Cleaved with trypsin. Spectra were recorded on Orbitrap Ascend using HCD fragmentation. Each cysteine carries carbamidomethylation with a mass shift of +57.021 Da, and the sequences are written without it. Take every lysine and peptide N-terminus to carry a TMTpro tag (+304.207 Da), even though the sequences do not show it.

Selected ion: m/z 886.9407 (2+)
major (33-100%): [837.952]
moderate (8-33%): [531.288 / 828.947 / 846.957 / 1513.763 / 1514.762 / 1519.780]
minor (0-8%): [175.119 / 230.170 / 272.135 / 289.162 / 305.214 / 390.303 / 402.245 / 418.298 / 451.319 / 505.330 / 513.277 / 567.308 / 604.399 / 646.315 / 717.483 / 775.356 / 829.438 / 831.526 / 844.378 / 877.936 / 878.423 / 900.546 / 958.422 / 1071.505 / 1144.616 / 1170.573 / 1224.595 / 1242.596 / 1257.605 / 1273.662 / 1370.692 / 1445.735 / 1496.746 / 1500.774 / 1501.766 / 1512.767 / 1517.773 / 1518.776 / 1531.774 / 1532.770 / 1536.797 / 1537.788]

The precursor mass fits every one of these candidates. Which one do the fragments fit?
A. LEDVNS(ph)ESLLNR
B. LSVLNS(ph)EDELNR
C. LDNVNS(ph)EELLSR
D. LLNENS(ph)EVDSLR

It's B: LSVLNS(ph)EDELNR. Matches among the b and y ions: 4 for A, 12 for B, 2 for C and 2 for D.

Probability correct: 99%
Annotation: 175.119: y1, 272.135: y2-NH3, 289.162: y2, 305.214: tag ion, 390.303: a1, 402.245: y3, 418.298: b1, 505.330: b2, 513.277: y4-H2O, 531.288: y4, 604.399: b3, 646.315: y5, 717.483: b4, 775.356: y6, 831.526: b5, 837.952: precursor-H3PO4++, 844.378: y7-H3PO4, 877.936: precursor-H2O++, 878.423: precursor-NH3++, 900.546: b6-H3PO4, 958.422: y8-H3PO4, 1071.505: y9-H3PO4, 1144.616: b8-H3PO4, 1170.573: y10-H3PO4, 1242.596: b8, 1257.605: y11-H3PO4, 1273.662: b9-H3PO4, 1500.774: b11-H3PO4, 1501.766: b11-H3PO4 isotope